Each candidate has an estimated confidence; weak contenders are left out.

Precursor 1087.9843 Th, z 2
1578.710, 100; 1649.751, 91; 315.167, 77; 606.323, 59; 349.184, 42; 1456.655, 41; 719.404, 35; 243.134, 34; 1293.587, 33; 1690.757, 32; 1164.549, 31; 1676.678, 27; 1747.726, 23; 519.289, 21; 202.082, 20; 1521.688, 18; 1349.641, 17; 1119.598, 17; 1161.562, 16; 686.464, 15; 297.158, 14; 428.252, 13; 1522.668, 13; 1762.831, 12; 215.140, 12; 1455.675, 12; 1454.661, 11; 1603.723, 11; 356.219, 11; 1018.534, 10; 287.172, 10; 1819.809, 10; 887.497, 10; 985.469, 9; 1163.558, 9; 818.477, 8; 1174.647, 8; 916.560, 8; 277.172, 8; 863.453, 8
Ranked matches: {"NSLLAGGDDDTMS[Phospho]VISGISSR": 0.99}
Modifications: phosphorylation on S13
Elemental formula: C84H144N25O38PS
Precursor mass error: -1.0 ppm
Cleavages seen: 10 of 20
From protein: Cohesin subunit SA-2 (STAG2, Q8N3U4)
Taxon: Homo sapiens
Observed mass: 2173.954 Da
Order not shown by the fragments: N1-S2, G6-M12, G17-I18, S19-R21
Marked peaks: 349.184: y3 | 519.289: y5 | 606.323: y6 | 719.404: y7 | 818.477: y8 | 985.469: y9 | 1676.678: y16 | 1747.726: y17 | 202.082: b2 | 315.167: b3 | 428.252: b4 | 887.497: y9-98 | 1018.534: y10-98 | 1119.598: y11-98 | 1349.641: y13-98 | 1521.688: y15-98 | 1578.710: y16-98 | 1649.751: y17-98 | 1762.831: y18-98 | 297.158: b3-18 | 287.172: a3

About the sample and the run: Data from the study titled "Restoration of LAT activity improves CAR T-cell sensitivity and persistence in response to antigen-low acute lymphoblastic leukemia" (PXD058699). This one is from Homo sapiens. Digestion of the proteins employed trypsin. Mass spectrometer used: Q Exactive HF-X. Note that fragments of known charge are reported as if singly charged.